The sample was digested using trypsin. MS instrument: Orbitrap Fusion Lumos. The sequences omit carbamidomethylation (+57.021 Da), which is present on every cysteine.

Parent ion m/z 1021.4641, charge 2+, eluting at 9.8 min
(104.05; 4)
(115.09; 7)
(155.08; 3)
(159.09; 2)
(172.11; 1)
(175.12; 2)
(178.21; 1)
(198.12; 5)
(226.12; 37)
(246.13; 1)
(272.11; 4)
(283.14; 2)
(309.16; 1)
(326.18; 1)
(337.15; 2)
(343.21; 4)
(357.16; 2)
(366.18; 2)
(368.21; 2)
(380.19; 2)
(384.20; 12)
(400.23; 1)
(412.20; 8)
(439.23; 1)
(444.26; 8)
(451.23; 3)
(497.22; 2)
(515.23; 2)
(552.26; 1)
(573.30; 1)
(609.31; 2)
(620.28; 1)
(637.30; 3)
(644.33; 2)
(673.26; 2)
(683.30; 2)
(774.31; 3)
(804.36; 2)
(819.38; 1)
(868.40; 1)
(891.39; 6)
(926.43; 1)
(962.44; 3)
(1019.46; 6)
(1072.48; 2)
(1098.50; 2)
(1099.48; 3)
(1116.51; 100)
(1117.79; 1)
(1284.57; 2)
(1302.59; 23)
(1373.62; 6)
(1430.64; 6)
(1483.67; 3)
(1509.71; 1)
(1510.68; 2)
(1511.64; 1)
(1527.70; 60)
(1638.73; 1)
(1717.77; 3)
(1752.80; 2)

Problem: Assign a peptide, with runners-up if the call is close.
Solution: GTMPQPGAWPGASCAETPAR
Confidence: 0.99

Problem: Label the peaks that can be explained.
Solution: immonium M at 104.05; PG internal at 155.08; immonium W at 159.09; y_1 at 175.12; PQ-CO internal at 198.12; PQ internal at 226.12; b_3-H2O at 272.11; QPG internal at 283.14; y_3-NH3 at 326.18; y_3 at 343.21; MPQ internal at 357.16; PQPG internal at 380.19; PGAW internal at 412.20; y_4 at 444.26; PQPGA internal at 451.23; b_5-H2O at 497.22; b_5 at 515.23; y_5 at 573.30; PQPGAW internal at 637.30; y_6 at 644.33; y_7 at 804.36; y_16-H2O++ at 819.38; y_17-NH3++ at 868.40; y_8 at 891.39; y_9 at 962.44; y_10 at 1019.46; y_11-H2O at 1098.50; y_11-NH3 at 1099.48; y_11 at 1116.51; y_12-H2O at 1284.57; y_12 at 1302.59; y_13 at 1373.62; y_14 at 1430.64; y_15-NH3 at 1510.68; y_15 at 1527.70; y_16-NH3 at 1638.73; y_17 at 1752.80

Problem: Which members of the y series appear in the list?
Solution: y1, y3, y4, y5, y6, y7, y8, y9, y10, y11, y12, y13, y14, y15 and y17.

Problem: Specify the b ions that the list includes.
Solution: b5.

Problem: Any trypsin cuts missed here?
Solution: No.